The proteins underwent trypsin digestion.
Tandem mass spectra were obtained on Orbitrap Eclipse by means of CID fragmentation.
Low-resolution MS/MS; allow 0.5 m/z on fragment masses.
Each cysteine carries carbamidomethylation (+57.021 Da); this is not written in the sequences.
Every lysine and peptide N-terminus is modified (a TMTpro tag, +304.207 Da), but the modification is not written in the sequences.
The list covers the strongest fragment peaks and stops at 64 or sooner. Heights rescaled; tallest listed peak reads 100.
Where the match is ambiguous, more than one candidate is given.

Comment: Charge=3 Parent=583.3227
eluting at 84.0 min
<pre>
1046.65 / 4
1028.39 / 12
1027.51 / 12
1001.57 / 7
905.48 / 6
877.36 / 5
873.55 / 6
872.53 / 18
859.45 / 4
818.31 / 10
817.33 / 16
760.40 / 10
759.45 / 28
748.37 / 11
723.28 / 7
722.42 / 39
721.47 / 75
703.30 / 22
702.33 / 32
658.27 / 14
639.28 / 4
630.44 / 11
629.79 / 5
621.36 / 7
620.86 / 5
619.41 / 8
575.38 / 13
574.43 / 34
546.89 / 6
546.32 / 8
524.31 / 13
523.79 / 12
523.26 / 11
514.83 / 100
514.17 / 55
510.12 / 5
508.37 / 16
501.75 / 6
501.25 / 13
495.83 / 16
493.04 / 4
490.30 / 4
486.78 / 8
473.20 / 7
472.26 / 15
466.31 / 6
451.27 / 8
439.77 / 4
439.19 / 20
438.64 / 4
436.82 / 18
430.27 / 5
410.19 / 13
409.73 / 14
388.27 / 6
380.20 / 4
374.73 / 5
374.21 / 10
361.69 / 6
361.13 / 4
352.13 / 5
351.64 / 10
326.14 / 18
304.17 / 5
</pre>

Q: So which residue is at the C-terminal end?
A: R, that is, arginine.

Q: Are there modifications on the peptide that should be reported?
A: No reportable modification.

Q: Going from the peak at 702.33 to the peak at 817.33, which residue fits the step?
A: The gap comes to 115.00. The residue that fits is aspartate (D), residue mass 115.03.

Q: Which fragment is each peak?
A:
| m/z | ion |
|---|---|
| 304.17 | y_2 |
| 702.33 | y_6 |
| 351.64 | y_6^2 |
| 817.33 | y_7 |
| 1027.51 | y_9 |
| 514.17 | y_9^2 |
| 574.43 | b_3 |
| 721.47 | b_4 |
| 1046.65 | b_7 |
| 524.31 | b_7^2 |
| 501.25 | y_4-NH3 |
| 546.32 | a_3 |
| 575.38 | b_3+i |
| 722.42 | b_4+i |
| 818.31 | y_7+i |

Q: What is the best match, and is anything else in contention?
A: VAVFPLDPSVDER (99%)

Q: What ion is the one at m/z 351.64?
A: m/z 351.64: y_6^2, the last 6 residues (PSVDER), charge 2+.